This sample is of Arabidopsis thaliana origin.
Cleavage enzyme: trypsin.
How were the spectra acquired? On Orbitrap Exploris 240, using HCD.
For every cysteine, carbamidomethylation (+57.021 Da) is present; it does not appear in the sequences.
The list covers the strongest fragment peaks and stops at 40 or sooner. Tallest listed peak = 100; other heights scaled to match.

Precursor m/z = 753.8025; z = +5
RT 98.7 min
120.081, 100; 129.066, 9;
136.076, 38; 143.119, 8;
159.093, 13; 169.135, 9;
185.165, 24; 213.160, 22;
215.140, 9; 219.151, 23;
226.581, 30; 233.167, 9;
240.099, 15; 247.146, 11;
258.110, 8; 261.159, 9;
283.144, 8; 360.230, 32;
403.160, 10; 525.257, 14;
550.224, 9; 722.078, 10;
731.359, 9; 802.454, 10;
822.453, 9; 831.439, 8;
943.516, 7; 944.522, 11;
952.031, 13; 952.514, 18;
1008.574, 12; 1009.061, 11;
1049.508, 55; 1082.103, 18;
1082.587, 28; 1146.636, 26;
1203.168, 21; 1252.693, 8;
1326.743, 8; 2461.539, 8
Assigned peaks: 952.031 -> y14(2+) | 1008.574 -> y15(2+) +I | 1082.103 -> y16(2+) +F | 1146.636 -> y17(2+) +E | 1203.168 -> y18(2+) +I | 802.454 -> y18(3+) | 1252.693 -> y19(2+) +V | 258.110 -> b2 +EQ | 943.516 -> y14-17(2+) | 240.099 -> b2-18 | 403.160 -> b3-18 | 550.224 -> b4-18 | 185.165 -> VI-28 internal | 213.160 -> VI internal | 215.140 -> TL internal | 219.151 -> FV-28 internal | 247.146 -> FV internal | 360.230 -> LFV internal | 120.081 -> imm F | 136.076 -> imm Y | 159.093 -> imm W
Shortlist:
- EQYFASSSTLFVIEFILFHYVEIRRWQDIK: toss-up
Measured neutral mass: 3763.976 Da